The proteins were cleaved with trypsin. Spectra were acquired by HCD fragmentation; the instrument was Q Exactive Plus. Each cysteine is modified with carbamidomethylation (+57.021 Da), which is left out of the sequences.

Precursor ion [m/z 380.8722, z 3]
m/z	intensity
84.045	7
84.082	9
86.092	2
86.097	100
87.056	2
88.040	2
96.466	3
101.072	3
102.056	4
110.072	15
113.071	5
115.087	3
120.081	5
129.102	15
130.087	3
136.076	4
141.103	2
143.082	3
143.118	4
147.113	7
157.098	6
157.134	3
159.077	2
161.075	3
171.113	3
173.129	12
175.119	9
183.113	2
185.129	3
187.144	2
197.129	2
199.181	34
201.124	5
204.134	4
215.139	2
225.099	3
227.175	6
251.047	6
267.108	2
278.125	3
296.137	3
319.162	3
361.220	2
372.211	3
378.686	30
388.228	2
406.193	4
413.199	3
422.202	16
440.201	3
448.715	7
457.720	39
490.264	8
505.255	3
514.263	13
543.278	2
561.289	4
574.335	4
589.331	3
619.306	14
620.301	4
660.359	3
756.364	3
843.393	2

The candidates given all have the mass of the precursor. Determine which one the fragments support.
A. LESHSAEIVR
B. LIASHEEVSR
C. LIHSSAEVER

Selected: B, LIASHEEVSR. Ion matches (b and y): 2 for A, 11 for B and 4 for C.

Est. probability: 0.99
Peak annotations: 84.05 imm E-18, 86.10 imm L/I, 102.06 imm E, 110.07 imm H, 157.13 int(IA-28), 159.08 int(AS), 175.12 y1, 185.13 int(IA), 199.18 a2, 225.10 int(SH), 227.18 b2, 267.11 int(HE), 278.13 int(ASH-18), 296.14 int(ASH), 361.22 y3, 378.69 y6^2, 413.20 y7-18^2, 422.20 y7^2, 448.72 y8-18^2, 457.72 y8^2, 490.26 y4, 505.26 y9-18^2, 514.26 y9^2, 619.31 y5, 756.36 y6, 843.39 y7